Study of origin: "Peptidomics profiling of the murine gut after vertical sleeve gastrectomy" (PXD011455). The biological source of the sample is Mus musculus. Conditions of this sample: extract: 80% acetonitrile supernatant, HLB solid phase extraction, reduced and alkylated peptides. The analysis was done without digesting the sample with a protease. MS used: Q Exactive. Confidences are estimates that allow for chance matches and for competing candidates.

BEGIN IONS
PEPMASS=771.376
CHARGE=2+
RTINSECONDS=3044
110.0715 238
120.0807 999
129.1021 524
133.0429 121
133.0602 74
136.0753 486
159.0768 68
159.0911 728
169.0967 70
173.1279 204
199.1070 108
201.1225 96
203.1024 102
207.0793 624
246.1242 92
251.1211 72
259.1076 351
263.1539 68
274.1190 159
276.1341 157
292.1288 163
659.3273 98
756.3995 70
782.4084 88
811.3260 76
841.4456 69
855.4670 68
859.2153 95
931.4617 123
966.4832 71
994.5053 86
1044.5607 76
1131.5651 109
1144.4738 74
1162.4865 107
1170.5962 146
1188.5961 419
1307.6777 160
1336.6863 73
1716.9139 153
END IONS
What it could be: {"VSQGGKTIC(cam)LSGFMG": "highly likely"}
PTMs: carbamidomethylation on C9; Molecular formula: C65H108N18O21S2; Calculated monoisotopic mass: 1540.7378 Da; Explained intensity: 41%; Bond coverage: 5 of 14; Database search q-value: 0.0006; Protein match: Cathepsin D (Ctsd, P18242); Protein positions: 356-370; Neutral mass: 1540.737 Da; Order not shown by the fragments: V1-C9, M14-G15
Labelled peaks: 120.0807 [F immonium], 133.0429 [C(cam) immonium], 169.0967 [b2-H2O], 207.0793 [y2], 274.1190 [internal SGF-H2O], 292.1288 [internal SGF], 659.3273 [b13-H2O++], 931.4617 [b9], 1044.5607 [b10], 1131.5651 [b11], 1170.5962 [b12-H2O], 1188.5961 [b12]